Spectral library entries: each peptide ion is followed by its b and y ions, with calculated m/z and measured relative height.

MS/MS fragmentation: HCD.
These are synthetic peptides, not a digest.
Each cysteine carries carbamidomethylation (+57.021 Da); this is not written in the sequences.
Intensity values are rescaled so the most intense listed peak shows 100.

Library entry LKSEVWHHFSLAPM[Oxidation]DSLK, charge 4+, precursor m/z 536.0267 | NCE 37
147.1128 50 y1
242.1863 28 b2
260.1969 16 y2
329.2183 7 b3
347.2289 15 y3
353.6756 85 y6++
389.1942 9 y7++
417.8805 14 b10+++
462.2558 28 y4
509.2669 26 b8++
582.8011 19 b9++
609.2913 23 y5
626.3171 60 b10++
682.8591 15 b11++
706.3440 100 y6
718.3777 13 b12++
743.4086 8 b6
777.3811 11 y7
880.4676 15 b7
890.4652 4 y8
1124.5657 5 y10

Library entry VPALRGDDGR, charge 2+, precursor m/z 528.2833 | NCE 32
175.1190 4 y1
197.1284 3 b2
232.1404 100 y2
268.1656 2 b3
347.1674 24 y3
394.7041 1 y7++
430.2227 2 y8++
478.7491 13 y9++
519.2158 3 y5
709.3992 21 b7
824.4261 70 b8
881.4476 3 b9

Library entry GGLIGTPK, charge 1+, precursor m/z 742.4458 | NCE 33
147.1128 10 y1
228.1343 25 b3
244.1656 100 y2
341.2183 6 b4
345.2133 14 y3
398.2398 5 b5
402.2347 16 y4
499.2875 11 b6
515.3188 10 y5
628.4028 1 y6

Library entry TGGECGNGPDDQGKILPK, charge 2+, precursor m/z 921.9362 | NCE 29
147.1128 9 y1
244.1656 100 y2
345.1405 9 b4
357.2496 25 y3
470.3337 6 y4
655.4501 6 y6
676.2355 5 b7
743.8150 7 b15++
749.8696 24 y14++
783.5087 13 y7
800.3570 7 b16++
814.3909 11 y15++
842.9016 14 y16++
871.4124 9 y17++
898.5356 9 y8
945.3367 8 b10
1060.3636 7 b11
1110.6154 19 y10
1167.6368 28 y11
1281.6797 11 y12
1338.7012 18 y13
1486.6227 18 b15
1599.7068 39 b16

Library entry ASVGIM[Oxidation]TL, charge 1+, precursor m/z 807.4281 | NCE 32
132.1019 1 y1
159.0764 7 b2
233.1496 7 y2
258.1448 4 b3
315.1663 100 b4
380.1850 83 y3
428.2504 30 b5
493.2690 18 y4
550.2905 4 y5
575.2858 9 b6
649.3589 16 y6
676.3334 5 b7

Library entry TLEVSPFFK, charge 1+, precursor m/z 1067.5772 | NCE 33
147.1128 3 y1
215.1390 16 b2
294.1812 34 y2
344.1816 25 b3
441.2496 10 y3
443.2500 6 b4
530.2820 5 b5
538.3024 100 y4
625.3344 43 y5
627.3348 4 b6
724.4028 12 y6
774.4033 3 b7
853.4454 6 y7
921.4716 2 b8

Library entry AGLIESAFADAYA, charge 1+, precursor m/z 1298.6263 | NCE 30
242.1499 100 b3
355.2340 65 b4
484.2766 70 b5
571.3086 51 b6
642.3457 89 b7
789.4141 72 b8
860.4512 35 b9
975.4782 54 b10
1046.5153 20 b11

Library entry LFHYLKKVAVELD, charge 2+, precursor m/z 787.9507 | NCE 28
134.0448 12 y1
247.1288 25 y2
261.1598 19 b2
376.1714 16 y3
398.2187 78 b3
550.8344 16 b9++
561.2820 22 b4
600.3686 38 b10++
657.8745 72 y11++
664.8899 91 b11++
674.3661 22 b5
721.4319 100 b12++
731.4086 25 y12++
901.5353 12 y8
1014.6194 19 y9
1029.6244 12 b8
1100.6615 12 b9
1177.6827 38 y10
1199.7300 25 b10

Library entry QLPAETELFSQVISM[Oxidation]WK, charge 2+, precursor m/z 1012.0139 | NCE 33
147.1128 14 y1
242.1499 42 b2
333.1921 41 y2
339.2027 11 b3
480.2275 24 y3
539.2824 4 b5
567.2595 100 y4
640.3301 4 b6
680.3436 50 y5
769.3727 8 b7
779.4120 31 y6
882.4567 22 b8
891.4426 34 y15++
907.4706 20 y7
994.5026 93 y8
1029.5251 3 b9
1141.5710 77 y9
1254.6552 44 y10
1383.6978 22 y11
1484.7454 23 y12
1613.7880 4 y13
1781.8778 17 y15

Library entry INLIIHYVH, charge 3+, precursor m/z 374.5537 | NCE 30
156.0768 100 y1
228.1343 81 b2
255.1452 38 y2
278.1373 46 y4++
334.6794 41 y5++
341.2183 32 b3
391.2214 19 y6++
418.2085 55 y3
447.7634 14 y7++
454.3024 3 b4
504.7849 4 y8++
555.2674 67 y4
668.3515 56 y5
781.4355 24 y6

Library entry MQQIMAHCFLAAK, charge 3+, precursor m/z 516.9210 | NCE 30
147.1128 44 y1
218.1499 40 y2
260.1064 67 b2
289.1870 31 y3
355.1887 4 y6++
388.1649 21 b3
402.2711 13 y4
423.7182 46 y7++
459.2367 48 y8++
501.2490 10 b4
524.7570 81 y9++
549.3395 19 y5
581.2990 75 y10++
645.3283 85 y11++
709.3702 100 y6
846.4291 52 y7
917.4662 52 y8
1048.5067 63 y9
1161.5907 13 y10